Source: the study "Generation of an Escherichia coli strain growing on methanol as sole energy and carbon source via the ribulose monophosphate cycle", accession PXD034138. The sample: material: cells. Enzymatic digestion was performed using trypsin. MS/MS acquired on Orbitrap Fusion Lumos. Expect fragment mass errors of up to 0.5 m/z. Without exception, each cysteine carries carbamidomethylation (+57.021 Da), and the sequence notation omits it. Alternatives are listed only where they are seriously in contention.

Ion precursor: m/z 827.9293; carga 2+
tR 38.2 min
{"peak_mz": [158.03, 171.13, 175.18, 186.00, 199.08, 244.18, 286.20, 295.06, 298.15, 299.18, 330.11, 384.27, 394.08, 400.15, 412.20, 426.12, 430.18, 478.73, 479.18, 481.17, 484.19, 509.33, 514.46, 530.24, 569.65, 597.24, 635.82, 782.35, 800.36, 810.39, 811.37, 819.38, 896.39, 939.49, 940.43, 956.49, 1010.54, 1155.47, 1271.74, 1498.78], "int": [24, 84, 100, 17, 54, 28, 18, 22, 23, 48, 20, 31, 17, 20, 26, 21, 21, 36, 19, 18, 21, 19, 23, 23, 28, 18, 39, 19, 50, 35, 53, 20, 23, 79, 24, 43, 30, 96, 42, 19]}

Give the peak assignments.
y1-17	158.03
a2	171.13
y1	175.18
b2	199.08
y3-18	426.12
y7^2	430.18
y8^2	478.73
y9^2	514.46
y11^2	635.82
y8	956.49
y10	1155.47

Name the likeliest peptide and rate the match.
VVADDQAPAEQSLRR
Conf.: 0.99